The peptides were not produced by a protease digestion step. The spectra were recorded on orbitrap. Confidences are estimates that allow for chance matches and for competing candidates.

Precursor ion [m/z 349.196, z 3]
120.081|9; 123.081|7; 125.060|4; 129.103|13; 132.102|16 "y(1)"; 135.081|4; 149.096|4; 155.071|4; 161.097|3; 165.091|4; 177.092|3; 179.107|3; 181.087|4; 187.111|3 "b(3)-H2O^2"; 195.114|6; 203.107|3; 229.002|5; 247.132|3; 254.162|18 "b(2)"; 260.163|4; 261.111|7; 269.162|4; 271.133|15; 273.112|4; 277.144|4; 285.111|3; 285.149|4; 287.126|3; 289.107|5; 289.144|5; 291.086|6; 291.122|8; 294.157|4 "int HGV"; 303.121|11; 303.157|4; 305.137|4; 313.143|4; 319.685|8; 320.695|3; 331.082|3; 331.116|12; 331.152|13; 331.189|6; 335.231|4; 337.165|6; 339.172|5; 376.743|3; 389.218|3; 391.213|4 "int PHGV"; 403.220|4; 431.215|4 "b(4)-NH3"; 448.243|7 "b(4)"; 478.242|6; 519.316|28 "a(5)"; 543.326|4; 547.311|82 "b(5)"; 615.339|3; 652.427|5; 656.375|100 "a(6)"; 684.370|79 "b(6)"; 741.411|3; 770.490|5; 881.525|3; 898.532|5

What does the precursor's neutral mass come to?
Computed: 1044.566 Da. Method: (m/z − 1.00728) × 3.

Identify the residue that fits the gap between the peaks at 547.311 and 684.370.
The spacing comes out at 137.059. That corresponds to histidine (H), residue mass 137.059.

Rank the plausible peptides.
RPHGVHMVL, probability 99%

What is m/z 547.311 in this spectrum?
m/z 547.311: b(5), the first 5 residues (RPHGV), charge 1+.

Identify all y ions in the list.
y1.

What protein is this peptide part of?
Epithelial splicing regulatory protein 2 (ESRP2, Q9H6T0), residues 503 to 511.